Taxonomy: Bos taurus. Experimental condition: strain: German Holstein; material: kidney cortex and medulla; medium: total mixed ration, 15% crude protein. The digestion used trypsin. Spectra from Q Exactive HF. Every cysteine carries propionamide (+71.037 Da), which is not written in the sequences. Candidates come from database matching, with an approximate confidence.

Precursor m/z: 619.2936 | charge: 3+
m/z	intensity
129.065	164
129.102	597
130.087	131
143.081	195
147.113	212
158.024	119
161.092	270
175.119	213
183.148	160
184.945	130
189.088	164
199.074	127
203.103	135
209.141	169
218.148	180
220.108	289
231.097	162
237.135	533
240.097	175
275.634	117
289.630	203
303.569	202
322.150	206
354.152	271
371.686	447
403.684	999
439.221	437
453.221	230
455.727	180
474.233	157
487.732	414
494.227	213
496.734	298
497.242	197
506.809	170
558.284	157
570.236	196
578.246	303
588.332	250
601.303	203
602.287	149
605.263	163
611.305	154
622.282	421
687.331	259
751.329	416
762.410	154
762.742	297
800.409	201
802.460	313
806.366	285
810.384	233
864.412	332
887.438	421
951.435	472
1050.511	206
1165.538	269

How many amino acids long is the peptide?
16 amino acid residues.

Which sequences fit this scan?
VHM(ox)GHLDVSLEQEM(ox)AK (confidence 0.99)

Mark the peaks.
147.113 y1, 218.148 y2, 494.227 y4, 622.282 y5, 751.329 y6, 864.412 y7, 951.435 y8, 1050.511 y9, 1165.538 y10, 810.384 y14²⁺, 237.135 b2, 578.246 b5, 289.630 b5²⁺, 806.366 b7, 403.684 b7²⁺, 453.221 b8²⁺, 496.734 b9²⁺, 129.102 y1-H2O, 130.087 y1-NH3, 558.284 y5-CH4SO, 605.263 y5-NH3, 687.331 y6-CH4SO, 800.409 y7-CH4SO, 487.732 b9-H2O²⁺, 209.141 a2